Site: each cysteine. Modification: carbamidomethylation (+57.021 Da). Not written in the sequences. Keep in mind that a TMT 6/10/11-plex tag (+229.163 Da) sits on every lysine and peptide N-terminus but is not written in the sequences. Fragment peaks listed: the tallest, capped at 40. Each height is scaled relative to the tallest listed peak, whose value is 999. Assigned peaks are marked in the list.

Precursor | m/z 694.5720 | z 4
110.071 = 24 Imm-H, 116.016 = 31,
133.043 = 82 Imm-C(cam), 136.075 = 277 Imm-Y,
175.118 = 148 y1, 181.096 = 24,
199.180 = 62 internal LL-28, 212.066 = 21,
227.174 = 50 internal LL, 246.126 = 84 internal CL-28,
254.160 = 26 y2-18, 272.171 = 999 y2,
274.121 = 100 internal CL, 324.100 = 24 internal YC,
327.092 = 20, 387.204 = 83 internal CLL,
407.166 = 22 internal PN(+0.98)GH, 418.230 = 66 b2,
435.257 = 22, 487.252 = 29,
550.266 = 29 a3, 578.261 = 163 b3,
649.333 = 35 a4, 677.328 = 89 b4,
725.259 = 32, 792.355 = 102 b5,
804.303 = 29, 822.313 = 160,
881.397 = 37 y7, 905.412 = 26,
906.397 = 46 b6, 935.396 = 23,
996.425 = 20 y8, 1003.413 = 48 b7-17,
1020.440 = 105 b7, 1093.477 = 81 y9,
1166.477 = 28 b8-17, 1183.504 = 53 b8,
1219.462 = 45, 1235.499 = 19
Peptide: GMCVDNNYCLLLPN(+0.98)GHYHDPR
How sure: 0.98
PTMs: deamidation on N14 | Formula: C116[13C]4H180N33[15N]O36S3 | Calculated monoisotopic mass: 2774.2566 Da | Mass error: +0.8 ppm | Measured neutral mass: 2774.259 Da

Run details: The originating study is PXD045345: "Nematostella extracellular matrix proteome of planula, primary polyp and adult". The analysed material came from Nematostella vectensis. Recorded for this sample: material: decellularized mesoglea (extracellular matrix). enzyme=trypsin. MS instrument: Q Exactive.